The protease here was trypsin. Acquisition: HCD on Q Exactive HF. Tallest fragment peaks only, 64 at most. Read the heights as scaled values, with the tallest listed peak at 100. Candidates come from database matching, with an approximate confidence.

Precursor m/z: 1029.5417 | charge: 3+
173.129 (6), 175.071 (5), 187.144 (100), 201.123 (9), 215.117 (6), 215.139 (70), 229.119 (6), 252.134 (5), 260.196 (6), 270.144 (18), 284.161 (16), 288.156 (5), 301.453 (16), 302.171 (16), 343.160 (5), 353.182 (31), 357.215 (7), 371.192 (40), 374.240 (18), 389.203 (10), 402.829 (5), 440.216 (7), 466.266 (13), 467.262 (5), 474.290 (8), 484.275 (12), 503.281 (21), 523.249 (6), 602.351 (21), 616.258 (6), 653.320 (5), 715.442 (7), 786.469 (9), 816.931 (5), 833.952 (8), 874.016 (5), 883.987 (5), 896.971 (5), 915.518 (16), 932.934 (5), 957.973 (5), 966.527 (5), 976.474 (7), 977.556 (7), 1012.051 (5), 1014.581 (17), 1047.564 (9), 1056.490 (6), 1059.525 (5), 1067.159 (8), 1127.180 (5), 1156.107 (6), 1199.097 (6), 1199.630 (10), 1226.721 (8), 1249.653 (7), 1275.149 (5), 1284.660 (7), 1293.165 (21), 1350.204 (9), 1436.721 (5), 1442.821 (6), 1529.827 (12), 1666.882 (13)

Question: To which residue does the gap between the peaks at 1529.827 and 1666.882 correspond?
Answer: Subtraction gives 137.055, which matches the residue mass of histidine (H) (137.059).

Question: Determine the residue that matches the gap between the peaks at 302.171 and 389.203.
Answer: Subtraction gives 87.032, which matches the residue mass of serine (S) (87.032).

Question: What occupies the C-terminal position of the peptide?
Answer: It is lysine (K).

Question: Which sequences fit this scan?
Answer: TLSSISTSTDAASVVHSTDLVVEAIVENLK 99%

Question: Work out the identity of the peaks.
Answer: int LS-CO 173.129 | int SS 175.071 | a2 187.144 | int LS 201.123 | b2 215.139 | int DL 229.119 | y2 260.196 | int LSS-H2O 270.144 | b3-H2O 284.161 | int LSS 288.156 | b3 302.171 | int VEN 343.160 | y3-NH3 357.215 | b4-H2O 371.192 | y3 374.240 | b4 389.203 | b5-H2O 484.275 | y4 503.281 | y5 602.351 | y6 715.442 | y7 786.469 | y15++ 833.952 | y8 915.518 | y19++ 1012.051 | y9 1014.581 | y20++ 1047.564 | y11 1226.721 | y24++ 1249.653 | y25-NH3++ 1284.660 | y25++ 1293.165 | y28++ 1436.721 | y13 1442.821 | y14 1529.827 | y15 1666.882

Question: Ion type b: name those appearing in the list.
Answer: b2, b3 and b4.

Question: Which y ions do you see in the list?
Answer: y2, y3, y4, y5, y6, y7, y8, y9, y11, y13, y14, y15, y19, y20, y24, y25 and y28.